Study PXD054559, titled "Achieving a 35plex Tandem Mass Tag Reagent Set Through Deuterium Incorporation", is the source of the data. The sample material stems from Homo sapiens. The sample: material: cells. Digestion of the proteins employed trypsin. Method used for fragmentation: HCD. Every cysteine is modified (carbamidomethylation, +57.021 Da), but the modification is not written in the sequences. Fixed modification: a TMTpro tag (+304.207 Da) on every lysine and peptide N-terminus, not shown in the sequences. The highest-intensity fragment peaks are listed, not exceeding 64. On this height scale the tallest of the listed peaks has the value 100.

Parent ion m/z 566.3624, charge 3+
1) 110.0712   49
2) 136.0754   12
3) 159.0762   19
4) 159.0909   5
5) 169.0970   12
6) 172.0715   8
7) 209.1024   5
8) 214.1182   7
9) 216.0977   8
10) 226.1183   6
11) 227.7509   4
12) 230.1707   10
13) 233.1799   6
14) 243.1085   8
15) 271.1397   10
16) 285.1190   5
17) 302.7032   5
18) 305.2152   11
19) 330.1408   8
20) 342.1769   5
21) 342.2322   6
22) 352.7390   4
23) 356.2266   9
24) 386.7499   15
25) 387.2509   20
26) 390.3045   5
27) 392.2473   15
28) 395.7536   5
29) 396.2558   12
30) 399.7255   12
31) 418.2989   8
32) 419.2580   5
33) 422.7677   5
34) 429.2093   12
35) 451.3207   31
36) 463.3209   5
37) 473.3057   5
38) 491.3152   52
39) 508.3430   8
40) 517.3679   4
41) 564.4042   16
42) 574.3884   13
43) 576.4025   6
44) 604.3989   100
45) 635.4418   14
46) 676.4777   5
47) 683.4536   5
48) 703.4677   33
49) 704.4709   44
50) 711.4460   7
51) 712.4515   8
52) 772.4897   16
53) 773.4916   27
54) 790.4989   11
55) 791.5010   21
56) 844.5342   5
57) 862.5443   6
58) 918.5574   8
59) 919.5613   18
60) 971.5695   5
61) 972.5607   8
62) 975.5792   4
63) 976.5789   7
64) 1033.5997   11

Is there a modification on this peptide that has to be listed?
No reportable modification.

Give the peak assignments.
110.0712 immonium H, 305.2152 cleaved tag, 356.2266 b4^2+, 386.7499 y4^2+, 390.3045 a1, 418.2989 b1, 451.3207 y1, 517.3679 b2, 564.4042 y2, 574.3884 b3, 635.4418 y3, 683.4536 a4, 711.4460 b4

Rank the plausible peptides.
IVGHLTHALK
Probability correct: 0.99
Close rivals: none in contention

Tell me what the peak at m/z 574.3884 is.
mz=574.3884; ion=b3; description=the first 3 residues (IVG), charge 1+

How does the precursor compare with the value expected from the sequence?
m/z (calc) = 566.3621; error = +0.5 ppm.

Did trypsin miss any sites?
The peptide contains none.